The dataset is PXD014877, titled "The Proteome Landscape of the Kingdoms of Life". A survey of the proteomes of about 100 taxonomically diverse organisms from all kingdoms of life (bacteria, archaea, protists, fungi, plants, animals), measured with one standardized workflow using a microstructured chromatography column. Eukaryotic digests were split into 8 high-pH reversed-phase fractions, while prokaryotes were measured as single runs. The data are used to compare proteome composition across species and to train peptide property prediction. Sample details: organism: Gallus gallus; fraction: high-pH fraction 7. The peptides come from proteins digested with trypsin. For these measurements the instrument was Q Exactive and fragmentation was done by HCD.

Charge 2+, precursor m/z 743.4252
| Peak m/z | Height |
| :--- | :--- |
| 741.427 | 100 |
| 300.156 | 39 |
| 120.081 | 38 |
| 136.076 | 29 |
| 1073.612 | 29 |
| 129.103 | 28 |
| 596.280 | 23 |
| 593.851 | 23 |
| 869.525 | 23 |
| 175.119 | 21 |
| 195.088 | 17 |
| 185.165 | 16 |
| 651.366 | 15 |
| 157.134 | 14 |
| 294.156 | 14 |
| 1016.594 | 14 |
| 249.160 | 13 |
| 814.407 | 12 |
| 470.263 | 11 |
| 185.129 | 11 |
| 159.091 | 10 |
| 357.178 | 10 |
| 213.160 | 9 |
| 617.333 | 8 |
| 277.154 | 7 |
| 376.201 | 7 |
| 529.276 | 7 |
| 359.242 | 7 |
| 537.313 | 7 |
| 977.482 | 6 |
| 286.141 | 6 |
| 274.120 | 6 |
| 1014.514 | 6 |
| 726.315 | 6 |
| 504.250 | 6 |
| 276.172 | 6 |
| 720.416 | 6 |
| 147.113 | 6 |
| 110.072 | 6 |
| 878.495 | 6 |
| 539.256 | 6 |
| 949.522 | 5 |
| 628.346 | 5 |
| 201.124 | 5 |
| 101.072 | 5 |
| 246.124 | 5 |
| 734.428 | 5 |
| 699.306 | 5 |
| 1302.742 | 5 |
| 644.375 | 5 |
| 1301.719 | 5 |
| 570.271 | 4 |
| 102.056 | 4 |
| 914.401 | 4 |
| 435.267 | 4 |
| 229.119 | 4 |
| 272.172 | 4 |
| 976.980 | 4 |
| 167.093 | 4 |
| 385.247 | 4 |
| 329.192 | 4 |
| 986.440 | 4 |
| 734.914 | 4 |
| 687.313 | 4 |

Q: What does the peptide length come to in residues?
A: It has 14 residues.

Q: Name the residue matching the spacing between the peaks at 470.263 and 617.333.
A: A gap of 147.070 fits phenylalanine (F), residue mass 147.068.

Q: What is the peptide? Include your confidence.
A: ALDLGFKPGVEAIR
Estimated confidence: 0.99
Other possibilities: none found

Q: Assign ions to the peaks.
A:
- E immonium, 102.056
- F immonium, 120.081
- a2, 157.134
- y1, 175.119
- b2, 185.129
- int. LD-CO, 201.124
- int. LD, 229.119
- int. FK, 276.172
- int. DLG, 286.141
- b3, 300.156
- int. GVEA, 357.178
- y3, 359.242
- y8 2+, 435.267
- b5, 470.263
- y10 2+, 537.313
- y11 2+, 593.851
- b6, 617.333
- y6, 644.375
- y12 2+, 651.366
- precursor-H2O 2+, 734.428
- precursor-NH3 2+, 734.914
- y7, 741.427
- y8, 869.525
- y9, 1016.594
- y10, 1073.612
- y12, 1301.719

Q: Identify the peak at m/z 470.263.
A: The peak at m/z 470.263 comes from b5, that is, the first 5 residues (ALDLG), charge 1+.

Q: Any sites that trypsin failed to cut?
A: It has none.

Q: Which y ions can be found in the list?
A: y1, y3, y6, y7, y8, y9, y10, y11 and y12.